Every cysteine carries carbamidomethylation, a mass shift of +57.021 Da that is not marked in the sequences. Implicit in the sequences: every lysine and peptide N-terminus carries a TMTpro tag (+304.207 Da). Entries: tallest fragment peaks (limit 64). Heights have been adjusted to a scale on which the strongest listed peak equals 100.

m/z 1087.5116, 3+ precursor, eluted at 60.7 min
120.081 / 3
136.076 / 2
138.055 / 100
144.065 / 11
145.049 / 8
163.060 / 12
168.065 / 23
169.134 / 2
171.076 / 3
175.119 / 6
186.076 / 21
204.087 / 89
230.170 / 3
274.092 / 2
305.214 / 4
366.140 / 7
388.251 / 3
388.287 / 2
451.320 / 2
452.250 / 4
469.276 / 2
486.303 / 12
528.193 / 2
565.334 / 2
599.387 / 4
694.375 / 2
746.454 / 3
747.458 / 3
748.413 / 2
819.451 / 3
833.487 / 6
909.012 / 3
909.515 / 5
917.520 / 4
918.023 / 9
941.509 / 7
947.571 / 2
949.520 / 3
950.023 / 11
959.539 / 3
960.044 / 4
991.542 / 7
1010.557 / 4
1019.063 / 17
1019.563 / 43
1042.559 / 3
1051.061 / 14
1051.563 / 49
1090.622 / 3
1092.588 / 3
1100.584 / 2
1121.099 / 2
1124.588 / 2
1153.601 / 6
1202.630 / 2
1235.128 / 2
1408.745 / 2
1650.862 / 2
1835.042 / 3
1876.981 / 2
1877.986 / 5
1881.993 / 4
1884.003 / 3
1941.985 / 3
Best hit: M[Oxidation]IENGSLSFLPTLR, glycosylated (about 1362 Da of glycan, composition uncertain)
Certainty: 0.90
Could also be: none found
Interpreted peaks:
120.081 / 3 immonium F
136.076 / 2 unknown
138.055 / 100 HexNAc fragment oxonium
144.065 / 11 HexNAc fragment oxonium
145.049 / 8 unknown
163.060 / 12 unknown
168.065 / 23 HexNAc-2H2O oxonium
169.134 / 2 unknown
171.076 / 3 unknown
175.119 / 6 y1
186.076 / 21 HexNAc-H2O oxonium
204.087 / 89 HexNAc oxonium
230.170 / 3 unknown
274.092 / 2 unknown
305.214 / 4 tag ion
366.140 / 7 HexHexNAc oxonium
388.251 / 3 unknown
388.287 / 2 unknown
451.320 / 2 unknown
452.250 / 4 b1
469.276 / 2 y4-17
486.303 / 12 y4
528.193 / 2 Hex2HexNAc oxonium
565.334 / 2 b2
599.387 / 4 y5
694.375 / 2 b3
746.454 / 3 y6
747.458 / 3 unknown
748.413 / 2 unknown
819.451 / 3 unknown
833.487 / 6 y7
909.012 / 3 unknown
909.515 / 5 unknown
917.520 / 4 unknown
918.023 / 9 unknown
941.509 / 7 unknown
947.571 / 2 unknown
949.520 / 3 Y0^2
950.023 / 11 unknown
959.539 / 3 unknown
960.044 / 4 unknown
991.542 / 7 unknown
1010.557 / 4 unknown
1019.063 / 17 unknown
1019.563 / 43 unknown
1042.559 / 3 unknown
1051.061 / 14 Y1^2
1051.563 / 49 unknown
1090.622 / 3 y10
1092.588 / 3 unknown
1100.584 / 2 unknown
1121.099 / 2 unknown
1124.588 / 2 unknown
1153.601 / 6 unknown
1202.630 / 2 unknown
1235.128 / 2 unknown
1408.745 / 2 unknown
1650.862 / 2 unknown
1835.042 / 3 unknown
1876.981 / 2 unknown
1877.986 / 5 unknown
1881.993 / 4 unknown
1884.003 / 3 unknown
1941.985 / 3 unknown

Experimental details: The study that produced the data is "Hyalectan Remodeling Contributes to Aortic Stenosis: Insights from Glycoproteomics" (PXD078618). The sample analysed here came from Homo sapiens. Glycoproteomic profiling of human aortic valve leaflets to study extracellular matrix and proteoglycan (hyalectan) remodeling in calcific aortic valve disease. Control valves from transplant donors were compared with noncalcified and calcified regions of diseased valves, multiplexed by TMTpro labelling with a pooled reference channel. Proteolysis: trypsin. Spectra from Orbitrap Ascend, fragmentation method HCD.